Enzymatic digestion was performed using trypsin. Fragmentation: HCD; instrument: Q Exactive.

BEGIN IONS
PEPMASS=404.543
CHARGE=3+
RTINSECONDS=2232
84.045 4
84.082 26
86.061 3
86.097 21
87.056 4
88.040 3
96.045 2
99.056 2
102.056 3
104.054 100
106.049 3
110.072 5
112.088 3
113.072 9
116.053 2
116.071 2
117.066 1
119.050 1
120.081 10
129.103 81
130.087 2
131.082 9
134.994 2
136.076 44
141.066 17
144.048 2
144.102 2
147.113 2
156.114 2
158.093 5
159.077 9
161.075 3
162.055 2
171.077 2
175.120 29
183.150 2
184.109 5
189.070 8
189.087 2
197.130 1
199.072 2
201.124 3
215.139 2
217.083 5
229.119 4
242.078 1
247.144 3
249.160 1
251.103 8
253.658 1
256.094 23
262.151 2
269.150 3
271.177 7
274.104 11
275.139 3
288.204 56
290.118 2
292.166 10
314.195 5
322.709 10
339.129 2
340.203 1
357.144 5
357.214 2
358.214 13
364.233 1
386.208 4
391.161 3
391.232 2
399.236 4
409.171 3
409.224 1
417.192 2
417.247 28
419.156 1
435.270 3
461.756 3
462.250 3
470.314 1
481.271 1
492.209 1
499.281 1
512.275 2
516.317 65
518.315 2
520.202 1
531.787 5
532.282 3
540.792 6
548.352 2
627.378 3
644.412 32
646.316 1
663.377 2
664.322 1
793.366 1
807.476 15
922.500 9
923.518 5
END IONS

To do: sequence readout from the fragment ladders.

Precursor neutral mass is 1210.607 Da (m/z 404.543, charge state 3+).

y series | from C-terminus | start H2O + H+ (19.018):
y1 175.120: +156.102 = R
y2 288.204: +113.084 = L/I
y3 417.247: +129.043 = E
y4 516.317: +99.070 = V
y5 644.412: +128.095 = K
y6 807.476: +163.064 = Y
y7 922.500: +115.024 = D
Taking the last y ion from MH+ leaves 289.11 = an unread stretch

b series, reading in from the N-terminus, initial value a proton (1.007):
b2 189.070: +188.063 = maybe G + M, or S + T; order not shown
b3 290.118: +101.048 = T

These singly charged ions give only part of the sequence: <gap 188.063>TDYKVELR. L is written for L/I.

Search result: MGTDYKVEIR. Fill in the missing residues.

MG weighs 188.062, for the gap of 188.063.
Total: 1210.602 Da calculated, 1210.607 Da from the precursor.

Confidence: very high, 99%
Peaks accounted for: 104.054 Imm-M, 516.317 y_4, 288.204 y_2, 136.076 Imm-Y, 644.412 y_5, 175.120 y_1, 417.247 y_3, 84.082 Imm-K-NH3, 256.094 int(GTD-H2O), 86.097 Imm-L/I, 141.066 int(GT-H2O), 807.476 y_6, 274.104 int(GTD), 322.709 y_5^2, 292.166 int(YK), 131.082 int(GT-CO), 922.500 y_7, 159.077 int(GT), 189.070 b_2, 271.177 y_2-NH3, 540.792 y_9^2, 158.093 y_1-NH3, 314.195 y_5-NH3^2, 531.787 y_9-H2O^2, 217.083 int(TD), 84.045 Imm-E-H2O, 229.119 int(VE), 399.236 y_3-H2O, 461.756 y_7^2, 161.075 a_2, 201.124 int(VE-CO), 88.040 Imm-D, 112.088 Imm-R-NH3, 532.282 y_9-NH3^2, 102.056 Imm-E, 199.072 int(TD-H2O), 512.275 y_8^2, 290.118 b_3, 189.087 int(TD-CO), 357.214 int(KVE)